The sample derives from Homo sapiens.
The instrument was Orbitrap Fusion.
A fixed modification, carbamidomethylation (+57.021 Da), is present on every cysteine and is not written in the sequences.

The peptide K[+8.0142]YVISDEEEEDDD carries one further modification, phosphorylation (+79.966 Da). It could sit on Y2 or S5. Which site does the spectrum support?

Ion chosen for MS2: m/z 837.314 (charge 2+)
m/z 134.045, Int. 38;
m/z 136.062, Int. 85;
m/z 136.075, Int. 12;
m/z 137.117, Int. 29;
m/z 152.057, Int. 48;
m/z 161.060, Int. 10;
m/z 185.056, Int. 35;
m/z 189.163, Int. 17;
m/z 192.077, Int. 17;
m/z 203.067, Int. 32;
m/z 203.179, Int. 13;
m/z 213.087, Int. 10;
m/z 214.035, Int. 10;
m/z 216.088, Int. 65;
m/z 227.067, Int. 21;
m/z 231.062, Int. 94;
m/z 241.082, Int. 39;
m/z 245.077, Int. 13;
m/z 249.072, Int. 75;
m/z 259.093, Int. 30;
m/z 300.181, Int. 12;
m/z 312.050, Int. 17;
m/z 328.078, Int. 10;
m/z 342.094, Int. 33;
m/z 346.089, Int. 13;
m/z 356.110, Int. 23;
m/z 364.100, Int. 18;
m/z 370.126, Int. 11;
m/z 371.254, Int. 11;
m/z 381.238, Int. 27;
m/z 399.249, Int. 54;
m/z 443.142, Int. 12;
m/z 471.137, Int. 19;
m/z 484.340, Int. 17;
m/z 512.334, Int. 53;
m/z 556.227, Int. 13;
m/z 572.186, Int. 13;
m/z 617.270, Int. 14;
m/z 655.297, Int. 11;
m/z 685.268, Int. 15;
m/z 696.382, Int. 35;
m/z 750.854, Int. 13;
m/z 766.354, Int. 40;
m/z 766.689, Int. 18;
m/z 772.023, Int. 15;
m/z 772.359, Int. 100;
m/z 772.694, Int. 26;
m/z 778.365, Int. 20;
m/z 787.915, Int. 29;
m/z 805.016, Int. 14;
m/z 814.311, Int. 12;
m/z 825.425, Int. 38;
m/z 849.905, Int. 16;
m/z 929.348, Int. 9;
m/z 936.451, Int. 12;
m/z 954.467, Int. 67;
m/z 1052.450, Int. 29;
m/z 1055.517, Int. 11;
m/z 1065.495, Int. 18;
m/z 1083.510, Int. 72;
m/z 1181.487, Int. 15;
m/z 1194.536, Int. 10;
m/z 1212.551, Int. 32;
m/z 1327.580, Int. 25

The evidence from b2 at 300.181, b3 at 399.249 and b4 at 512.334 fits S5 and not Y2. The peptide is K[+8.0142]YVIS[+79.9663]DEEEEDDD; the site is S5.

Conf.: confident
Assignments: y1 (134.045), imm(Y) (136.075), int. DE-H2O (227.067), y2-H2O (231.062), int. EE-H2O (241.082), int. DE (245.077), y2 (249.072), int. EE (259.093), b2 (300.181), y3-H2O (346.089), y3 (364.100), a3 (371.254), b3-H2O (381.238), b3 (399.249), a4 (484.340), b4 (512.334), b6-H3PO4 (696.382), b7-H3PO4 (825.425), b8-H3PO4 (954.467), b8 (1052.450), b9-H3PO4 (1083.510), b9 (1181.487), b10-H3PO4 (1212.551), b11-H3PO4 (1327.580)